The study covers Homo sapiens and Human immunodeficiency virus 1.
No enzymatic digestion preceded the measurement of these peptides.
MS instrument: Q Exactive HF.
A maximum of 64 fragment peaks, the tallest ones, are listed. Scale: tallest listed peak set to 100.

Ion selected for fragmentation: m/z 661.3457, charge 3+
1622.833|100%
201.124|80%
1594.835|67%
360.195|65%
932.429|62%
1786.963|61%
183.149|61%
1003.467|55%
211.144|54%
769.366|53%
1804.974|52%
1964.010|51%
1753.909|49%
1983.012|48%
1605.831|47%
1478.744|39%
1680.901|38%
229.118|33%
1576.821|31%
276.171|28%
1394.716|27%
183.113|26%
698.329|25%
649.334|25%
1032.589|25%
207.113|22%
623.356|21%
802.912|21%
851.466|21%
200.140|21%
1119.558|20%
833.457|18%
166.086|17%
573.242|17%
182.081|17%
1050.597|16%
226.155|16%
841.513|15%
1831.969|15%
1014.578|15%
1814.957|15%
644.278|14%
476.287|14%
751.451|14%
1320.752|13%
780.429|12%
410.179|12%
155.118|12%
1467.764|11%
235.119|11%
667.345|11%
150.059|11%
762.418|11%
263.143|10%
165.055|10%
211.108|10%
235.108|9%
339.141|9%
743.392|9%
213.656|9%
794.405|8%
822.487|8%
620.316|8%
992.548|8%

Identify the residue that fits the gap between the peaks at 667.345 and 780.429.
A difference of 113.084 is observed; it matches leucine or isoleucine (L/I), residue mass 113.084.

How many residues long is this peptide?
The peptide is 17 residues long.

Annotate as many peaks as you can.
| m/z | ion |
|---|---|
| 150.059 | y1 |
| 183.149 | PI-CO internal |
| 200.140 | AK internal |
| 201.124 | a2 |
| 207.113 | AY-CO internal |
| 211.108 | b2-H2O |
| 211.144 | PI internal |
| 229.118 | b2 |
| 235.108 | AY internal |
| 235.119 | HP internal |
| 263.143 | y2 |
| 276.171 | FK internal |
| 339.141 | SNH internal |
| 360.195 | y3 |
| 410.179 | ASNH internal |
| 476.287 | KYLA internal |
| 649.334 | b5-H2O |
| 667.345 | b5 |
| 698.329 | y6 |
| 743.392 | b13 2+ |
| 762.418 | b6-H2O |
| 769.366 | y7 |
| 780.429 | b6 |
| 802.912 | b14-H2O 2+ |
| 833.457 | b7-H2O |
| 851.466 | b7 |
| 932.429 | y8 |
| 1003.467 | y9 |
| 1032.589 | b9-H2O |
| 1050.597 | b9 |
| 1467.764 | b13-H2O |
| 1478.744 | y13 |
| 1594.835 | a14 |
| 1622.833 | b14 |
| 1753.909 | y15 |
| 1814.957 | b16-H2O |

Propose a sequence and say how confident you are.
  EVFKYLAKAYASNHPIM 99%

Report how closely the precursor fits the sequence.
The deviation from the calculated m/z of 661.3450 is +1.1 ppm.

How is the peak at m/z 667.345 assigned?
The annotation at m/z 667.345 is b5, which stands for the first 5 residues (EVFKY), charge 1+.

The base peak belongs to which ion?
m/z 1622.833: b14, the first 14 residues (EVFKYLAKAYASNH), charge 1+.